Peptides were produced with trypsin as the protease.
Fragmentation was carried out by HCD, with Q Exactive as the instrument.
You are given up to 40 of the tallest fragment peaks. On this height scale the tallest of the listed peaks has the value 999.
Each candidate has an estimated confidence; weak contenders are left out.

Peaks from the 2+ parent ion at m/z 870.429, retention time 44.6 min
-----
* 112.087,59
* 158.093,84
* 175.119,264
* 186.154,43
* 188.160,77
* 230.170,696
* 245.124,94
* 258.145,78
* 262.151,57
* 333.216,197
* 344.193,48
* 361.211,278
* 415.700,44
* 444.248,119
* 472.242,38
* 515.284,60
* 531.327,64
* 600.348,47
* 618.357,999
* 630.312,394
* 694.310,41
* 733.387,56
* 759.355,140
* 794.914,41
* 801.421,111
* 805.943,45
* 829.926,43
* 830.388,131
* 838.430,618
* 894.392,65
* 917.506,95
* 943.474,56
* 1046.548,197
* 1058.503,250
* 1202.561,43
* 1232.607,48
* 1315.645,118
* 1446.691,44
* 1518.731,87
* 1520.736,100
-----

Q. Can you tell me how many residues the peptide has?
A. The peptide is 14 residues long.

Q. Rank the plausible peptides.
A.
* (tmt)-MM(ox)ADEALDSGLVSR (prob. 0.98)

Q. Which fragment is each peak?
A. y6 at 618.357, intact tag at 230.170, prec-CH4SO 2+ at 838.430, b4-CH4SO at 630.312, b1 at 361.211, y1 at 175.119, b8-CH4SO at 1058.503, a1 at 333.216, y10 at 1046.548, b5-CH4SO at 759.355, b6-CH4SO at 830.388, b2-CH4SO at 444.248, y13-CH4SO at 1315.645, y9 at 917.506, y2-NH3 at 245.124, y1-NH3 at 158.093, SGL internal at 258.145, b6 at 894.392, y5 at 531.327, b3-CH4SO at 515.284, Imm-R-NH3 at 112.087, y2 at 262.151, b7-CH4SO at 943.474, y7 at 733.387, y3-NH3 at 344.193, y12 at 1232.607, y6-H2O at 600.348, b10-CH4SO at 1202.561, b4 at 694.310

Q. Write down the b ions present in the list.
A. b1, b4 and b6.